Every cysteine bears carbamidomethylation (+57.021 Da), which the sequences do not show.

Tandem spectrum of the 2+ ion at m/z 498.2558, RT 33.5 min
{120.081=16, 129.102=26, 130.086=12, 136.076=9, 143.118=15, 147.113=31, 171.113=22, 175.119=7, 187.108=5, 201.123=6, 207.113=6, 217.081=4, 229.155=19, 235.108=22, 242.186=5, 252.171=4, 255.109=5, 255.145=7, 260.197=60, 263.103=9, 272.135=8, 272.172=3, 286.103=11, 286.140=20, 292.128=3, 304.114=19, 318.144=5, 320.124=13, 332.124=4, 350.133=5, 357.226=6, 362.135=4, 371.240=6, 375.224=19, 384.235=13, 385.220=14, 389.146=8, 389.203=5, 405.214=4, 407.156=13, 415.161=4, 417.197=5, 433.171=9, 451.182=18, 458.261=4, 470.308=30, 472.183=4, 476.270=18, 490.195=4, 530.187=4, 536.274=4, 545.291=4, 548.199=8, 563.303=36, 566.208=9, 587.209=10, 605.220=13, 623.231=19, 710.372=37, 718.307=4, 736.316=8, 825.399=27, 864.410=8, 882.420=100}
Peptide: IGN(deam)FSTDIK - confident, 99%
Mods: deamidation on N3; Precursor mass error: -0.1 ppm; Neutral mass: 994.497 Da
Explained peaks:
147.113 y(1)
260.197 y(2)
375.224 y(3)
476.270 y(4)
563.303 y(5)
710.372 y(6)
825.399 y(7)
882.420 y(8)
171.113 b(2)
286.140 b(3)
736.316 b(7)
129.102 y(1)-H2O
130.086 y(1)-NH3
242.186 y(2)-H2O
458.261 y(4)-H2O
545.291 y(5)-H2O
864.410 y(8)-H2O
718.307 b(7)-H2O
143.118 a(2)
207.113 int FS-CO
217.081 int TD
235.108 int FS
263.103 int N(deam)F
286.103 int STD-H2O
304.114 int STD
320.124 int GN(deam)F
332.124 int N(deam)FS-H2O
350.133 int N(deam)FS
407.156 int GN(deam)FS
417.197 int STDI
451.182 int N(deam)FST
120.081 F immonium

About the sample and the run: Origin (species): Homo sapiens. The sample: clinical group: histologically normal; time: adult; material: monocytes; extract: basic reversed-phase peptide fractionation; method: basic reversed-phase fractionation, LTQ Orbitrap Elite; fraction: 16. Proteins were subjected to digestion with trypsin. Fragment ions were generated by HCD.